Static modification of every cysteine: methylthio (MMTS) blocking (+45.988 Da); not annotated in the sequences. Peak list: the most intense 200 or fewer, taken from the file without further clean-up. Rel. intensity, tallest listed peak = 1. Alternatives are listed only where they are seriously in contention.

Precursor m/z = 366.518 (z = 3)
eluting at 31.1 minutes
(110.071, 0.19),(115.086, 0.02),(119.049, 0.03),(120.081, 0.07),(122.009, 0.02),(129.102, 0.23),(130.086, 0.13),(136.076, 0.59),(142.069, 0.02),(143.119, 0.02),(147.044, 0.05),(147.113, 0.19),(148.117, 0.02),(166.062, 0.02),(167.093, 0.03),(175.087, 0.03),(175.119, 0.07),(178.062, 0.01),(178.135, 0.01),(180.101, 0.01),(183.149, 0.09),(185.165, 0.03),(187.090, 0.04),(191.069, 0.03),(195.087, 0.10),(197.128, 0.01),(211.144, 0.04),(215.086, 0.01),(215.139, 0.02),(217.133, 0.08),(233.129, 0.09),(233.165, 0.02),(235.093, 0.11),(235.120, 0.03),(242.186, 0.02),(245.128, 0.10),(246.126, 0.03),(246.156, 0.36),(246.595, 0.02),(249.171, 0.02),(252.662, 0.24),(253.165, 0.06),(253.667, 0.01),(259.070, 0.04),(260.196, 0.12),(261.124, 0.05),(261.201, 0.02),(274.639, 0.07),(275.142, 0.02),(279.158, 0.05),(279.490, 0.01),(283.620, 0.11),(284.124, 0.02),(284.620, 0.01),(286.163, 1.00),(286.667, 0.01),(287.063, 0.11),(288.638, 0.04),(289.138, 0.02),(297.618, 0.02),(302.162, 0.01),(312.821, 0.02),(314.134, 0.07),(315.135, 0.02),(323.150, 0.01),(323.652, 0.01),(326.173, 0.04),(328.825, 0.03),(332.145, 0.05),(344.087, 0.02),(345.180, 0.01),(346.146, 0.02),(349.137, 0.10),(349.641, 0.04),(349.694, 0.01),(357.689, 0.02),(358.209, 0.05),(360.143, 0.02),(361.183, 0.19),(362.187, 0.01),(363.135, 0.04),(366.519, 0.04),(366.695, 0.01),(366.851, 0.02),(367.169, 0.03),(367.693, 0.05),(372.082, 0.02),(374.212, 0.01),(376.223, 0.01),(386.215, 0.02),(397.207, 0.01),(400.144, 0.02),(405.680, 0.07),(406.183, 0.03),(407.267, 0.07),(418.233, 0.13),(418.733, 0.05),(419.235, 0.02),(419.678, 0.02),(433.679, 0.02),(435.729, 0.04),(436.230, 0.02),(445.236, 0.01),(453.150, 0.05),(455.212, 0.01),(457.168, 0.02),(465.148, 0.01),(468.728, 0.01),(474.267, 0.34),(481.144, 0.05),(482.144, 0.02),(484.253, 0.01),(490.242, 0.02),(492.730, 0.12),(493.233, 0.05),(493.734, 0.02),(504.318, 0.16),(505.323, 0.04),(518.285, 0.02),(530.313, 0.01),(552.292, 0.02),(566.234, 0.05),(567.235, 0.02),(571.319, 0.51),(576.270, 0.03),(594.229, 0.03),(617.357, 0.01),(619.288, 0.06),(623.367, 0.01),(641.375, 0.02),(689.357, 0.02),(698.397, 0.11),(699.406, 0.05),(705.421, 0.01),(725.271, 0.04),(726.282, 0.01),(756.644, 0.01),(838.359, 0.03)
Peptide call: LCHGHPFLK (prob. 99%)
PTMs: only the fixed ones
Molecular formula: C50H76N14O10S2
Bond coverage: 8 of 8
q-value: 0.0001
Organism: Rattus norvegicus
Measured neutral mass: 1096.532 Da
Residues the ladder does not order: none
Peak assignments:
mz,ion
110.071,H immonium
120.081,F immonium
129.102,y1-H2O+
130.086,y1-NH3+
147.113,y1+
148.117,y1+ iso1
235.093,a2+
242.186,y2-H2O+
252.662,y4++
253.165,y4++ iso1
253.667,y4++ iso2
260.196,y2+
261.201,y2+ iso1
279.158,y7+++
279.490,y7+++ iso1
297.618,b5++
328.825,y8+++
332.145,internal HGH
344.087,internal CHG
346.146,b6++
358.209,internal PFL
366.519,prec+++
366.851,prec+++ iso1
400.144,b3+
407.267,y3+
418.233,y7++
418.733,y7++ iso1
419.235,y7++ iso2
419.678,b7++
457.168,b4+
481.144,internal CHGH
482.144,internal CHGH iso1
492.730,y8++
493.233,y8++ iso1
493.734,y8++ iso2
504.318,y4+
505.323,y4+ iso1
566.234,a5+
567.235,a5+ iso1
594.229,b5+
641.375,y5+
698.397,y6+
699.406,y6+ iso1
838.359,b7+

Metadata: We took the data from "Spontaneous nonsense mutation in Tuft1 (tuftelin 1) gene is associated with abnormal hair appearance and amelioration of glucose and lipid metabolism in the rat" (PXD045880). Material from Rattus norvegicus was analysed. Experimental condition: strain: BXH6 recombinant inbred; material: liver; genotype: Tuft1 nonsense mutant. Enzyme used for proteolysis: trypsin. Acquisition details: instrument Orbitrap Exploris 480, fragmentation HCD.